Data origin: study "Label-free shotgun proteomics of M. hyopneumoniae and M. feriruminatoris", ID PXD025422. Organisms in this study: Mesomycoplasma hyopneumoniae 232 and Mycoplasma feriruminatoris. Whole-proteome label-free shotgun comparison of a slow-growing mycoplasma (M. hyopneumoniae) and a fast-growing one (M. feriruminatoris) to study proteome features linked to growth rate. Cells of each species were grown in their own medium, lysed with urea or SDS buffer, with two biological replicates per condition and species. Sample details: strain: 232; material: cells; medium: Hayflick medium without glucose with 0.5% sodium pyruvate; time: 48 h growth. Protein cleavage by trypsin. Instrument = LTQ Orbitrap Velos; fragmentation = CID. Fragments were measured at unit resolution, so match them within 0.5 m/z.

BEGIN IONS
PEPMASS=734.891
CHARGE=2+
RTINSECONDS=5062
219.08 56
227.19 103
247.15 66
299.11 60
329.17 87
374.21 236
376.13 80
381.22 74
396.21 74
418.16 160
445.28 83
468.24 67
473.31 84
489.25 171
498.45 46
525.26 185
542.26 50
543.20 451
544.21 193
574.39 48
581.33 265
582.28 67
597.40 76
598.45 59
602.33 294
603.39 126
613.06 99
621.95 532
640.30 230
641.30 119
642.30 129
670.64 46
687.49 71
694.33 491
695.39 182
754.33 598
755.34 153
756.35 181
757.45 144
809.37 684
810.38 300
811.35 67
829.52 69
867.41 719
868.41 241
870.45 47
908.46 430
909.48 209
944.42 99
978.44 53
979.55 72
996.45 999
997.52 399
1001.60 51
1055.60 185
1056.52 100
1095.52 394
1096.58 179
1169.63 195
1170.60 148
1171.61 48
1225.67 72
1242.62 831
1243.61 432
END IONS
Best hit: IIFVELNDGSSFK
Estimated confidence: very strong
Mods: none | Chemical formula: C68H105N15O21 | Calculated mass: 1467.7609 Da | Share of listed intensity explained: 57% | Bonds covered: 9 of 12 | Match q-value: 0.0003 | Measured neutral mass: 1467.767 Da | Order not fixed by the main ion series: S11-K13
Assigned peaks:
b2 227.19
b3 374.21
y3 381.22
a4 445.28
y4 468.24
b4 473.31
y5 525.26
a5 574.39
b5 602.33
b5 M+1 603.39
y11^2+ 621.95
y6 640.30
y6 M+1 641.30
a6 687.49
y7 754.33
y7 M+1 755.34
b7 829.52
y8 867.41
y8 M+1 868.41
b8 944.42
y9-H2O 978.44
y9-NH3 979.55
y9 996.45
y9 M+1 997.52
b9 1001.60
y10 1095.52
y10 M+1 1096.58
y11-NH3 1225.67
y11 1242.62
y11 M+1 1243.61